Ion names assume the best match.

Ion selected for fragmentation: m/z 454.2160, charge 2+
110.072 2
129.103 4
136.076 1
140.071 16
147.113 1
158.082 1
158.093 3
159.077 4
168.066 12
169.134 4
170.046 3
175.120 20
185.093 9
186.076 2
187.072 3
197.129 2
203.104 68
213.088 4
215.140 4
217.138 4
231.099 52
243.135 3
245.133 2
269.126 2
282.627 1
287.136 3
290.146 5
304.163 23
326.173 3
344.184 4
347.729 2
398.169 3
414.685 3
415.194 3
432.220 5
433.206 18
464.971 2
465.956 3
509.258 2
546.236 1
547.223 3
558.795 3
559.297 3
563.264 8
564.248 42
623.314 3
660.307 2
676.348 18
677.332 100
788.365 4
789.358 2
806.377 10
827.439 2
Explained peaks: y1-NH3 (158.093), y1 (175.120), a2 (203.104), b2-H2O (213.088), int(EL-CO) (215.140), int(LM-CO) (217.138), b2 (231.099), int(EL) (243.135), int(LM) (245.133), y4++ (282.627), y2-NH3 (287.136), y2 (304.163), b3-H2O (326.173), b3 (344.184), y3-H2O (415.194), y3 (433.206), y4-H2O (546.236), y4-NH3 (547.223), y4 (564.248), y5-NH3 (660.307), y5 (677.332), y6-H2O (788.365), y6 (806.377)
Best candidate: TELMQ[Deamidated]ER
Certainty: very strong
Not ruled out: -
Modified residues: deamidation on Q5
Mass error: +6.3 ppm
Backbone bonds with an ion: 6 of 6
Protein's organism: Homo sapiens
Measured neutral mass: 906.417 Da

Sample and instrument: The sample was prepared from Homo sapiens. Proteolysis: trypsin. Tandem mass spectra were obtained by HCD.